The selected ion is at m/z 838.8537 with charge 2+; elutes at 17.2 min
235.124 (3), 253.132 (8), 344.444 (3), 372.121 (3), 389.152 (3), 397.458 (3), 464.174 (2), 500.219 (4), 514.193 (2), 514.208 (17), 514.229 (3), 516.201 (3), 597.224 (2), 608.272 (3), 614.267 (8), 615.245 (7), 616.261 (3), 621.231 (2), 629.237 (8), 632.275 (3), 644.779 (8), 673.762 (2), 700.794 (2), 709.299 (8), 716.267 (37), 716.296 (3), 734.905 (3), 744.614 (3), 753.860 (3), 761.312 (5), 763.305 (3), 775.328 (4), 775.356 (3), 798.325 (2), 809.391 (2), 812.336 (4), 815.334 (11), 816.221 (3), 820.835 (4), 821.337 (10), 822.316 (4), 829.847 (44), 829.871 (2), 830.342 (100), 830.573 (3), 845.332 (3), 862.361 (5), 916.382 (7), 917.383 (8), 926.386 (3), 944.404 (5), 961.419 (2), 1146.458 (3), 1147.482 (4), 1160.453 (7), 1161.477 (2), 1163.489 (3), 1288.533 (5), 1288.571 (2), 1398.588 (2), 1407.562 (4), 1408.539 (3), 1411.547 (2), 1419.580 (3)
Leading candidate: QMEKDETVSDC(pam)SPH
Assignment confidence: 99%
Modifications: propionamide on C11 | Molecular formula: C66H105N19O28S2 | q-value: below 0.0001 | Source protein: F-actin-capping protein subunit beta (CAPZB, P47756) | Protein positions: 196-209 | Protein's organism: Homo sapiens | Neutral mass: 1675.693 Da | Order taken from the database: Q1-M2, C11-S12, P13-H14
Annotated peaks: y(2) (253.132); b(3)-NH3 (372.121); b(3) (389.152); b(4)-NH3 (500.219); y(4) (514.208); b(5)-H2O (614.267); b(5)-NH3 (615.245); y(5) (629.237); b(5) (632.275); y(11)++ (644.779); y(12)-NH3++ (700.794); y(12)++ (709.299); y(6) (716.267); b(6) (761.312); y(7) (815.334); precursor-H2O++ (829.847); precursor-NH3++ (830.342); b(7)-NH3 (845.332); b(7) (862.361); y(8) (916.382); y(8) M+1 (917.383); b(8)-NH3 (944.404); b(8) (961.419); b(10)-NH3 (1146.458); y(10) (1160.453); b(10) (1163.489); y(11) (1288.533)

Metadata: The sample was sourced from Homo sapiens. The proteins underwent trypsin digestion. Acquisition was done on timsTOF Pro.